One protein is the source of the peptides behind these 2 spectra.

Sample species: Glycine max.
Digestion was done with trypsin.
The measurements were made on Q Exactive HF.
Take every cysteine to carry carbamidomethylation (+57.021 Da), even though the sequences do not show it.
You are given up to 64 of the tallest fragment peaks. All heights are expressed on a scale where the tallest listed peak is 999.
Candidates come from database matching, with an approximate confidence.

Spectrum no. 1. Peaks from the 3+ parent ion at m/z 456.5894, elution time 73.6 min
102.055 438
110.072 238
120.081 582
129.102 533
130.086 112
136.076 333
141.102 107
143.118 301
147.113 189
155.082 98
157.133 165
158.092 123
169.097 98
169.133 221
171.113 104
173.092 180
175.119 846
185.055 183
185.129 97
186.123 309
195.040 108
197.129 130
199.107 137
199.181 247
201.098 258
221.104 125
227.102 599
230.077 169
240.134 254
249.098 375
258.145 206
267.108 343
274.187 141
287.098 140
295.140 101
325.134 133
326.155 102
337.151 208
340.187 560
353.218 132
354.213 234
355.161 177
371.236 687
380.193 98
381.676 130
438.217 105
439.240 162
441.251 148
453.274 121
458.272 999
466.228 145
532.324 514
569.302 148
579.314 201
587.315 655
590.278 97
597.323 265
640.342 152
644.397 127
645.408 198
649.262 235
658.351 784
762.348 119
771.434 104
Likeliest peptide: EKPELLAESPVR
Probability: 99%
Alternative assignments: -
Peak labels:
175.119: y1
274.187: y2
371.236: y3
186.123: y3++
458.272: y4
587.315: y5
658.351: y6
771.434: y7
258.145: b2
597.323: b5
158.092: y1-NH3
354.213: y3-NH3
569.302: y5-H2O
640.342: y6-H2O
240.134: b2-H2O
169.097: b3-H2O++
466.228: b4-H2O
579.314: b5-H2O
102.055: a1
157.133: int LA-CO
169.133: int PV-CO
185.129: int LA
197.129: int PV
199.107: int PE-CO
227.102: int PE
340.187: int PEL

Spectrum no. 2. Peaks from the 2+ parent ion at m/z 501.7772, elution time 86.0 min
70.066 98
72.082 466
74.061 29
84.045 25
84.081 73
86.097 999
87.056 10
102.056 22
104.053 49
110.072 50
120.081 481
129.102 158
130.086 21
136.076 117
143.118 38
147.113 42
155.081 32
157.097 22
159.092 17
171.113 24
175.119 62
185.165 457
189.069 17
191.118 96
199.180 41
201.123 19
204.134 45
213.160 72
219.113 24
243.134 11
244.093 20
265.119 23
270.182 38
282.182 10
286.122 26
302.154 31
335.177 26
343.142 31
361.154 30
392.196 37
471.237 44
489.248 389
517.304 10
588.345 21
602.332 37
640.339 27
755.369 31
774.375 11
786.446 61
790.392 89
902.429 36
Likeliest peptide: VIGMIPGMGK
Probability: 99%
Alternative assignments: -
Peak labels:
147.113: y1
204.134: y2
335.177: y3
392.196: y4
489.248: y5
602.332: y6
790.392: y8
213.160: b2
270.182: b3
129.102: y1-H2O
130.086: y1-NH3
185.165: a2
143.118: int IG-CO
155.081: int PG
171.113: int IG
189.069: int GM
286.122: int PGM
302.154: int IGM
343.142: int PGMG
70.066: immonium P
72.082: immonium V
84.081: immonium K-NH3
86.097: immonium L/I
104.053: immonium M

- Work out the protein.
  signal-recognition-particle GTPase (LOC100782581, I1JQ35).

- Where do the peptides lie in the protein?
  VIGMIPGMGK (425-434), EKPELLAESPVR (463-474).

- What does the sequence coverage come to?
  The peptides include 22 of the 565 residues of the protein (4%).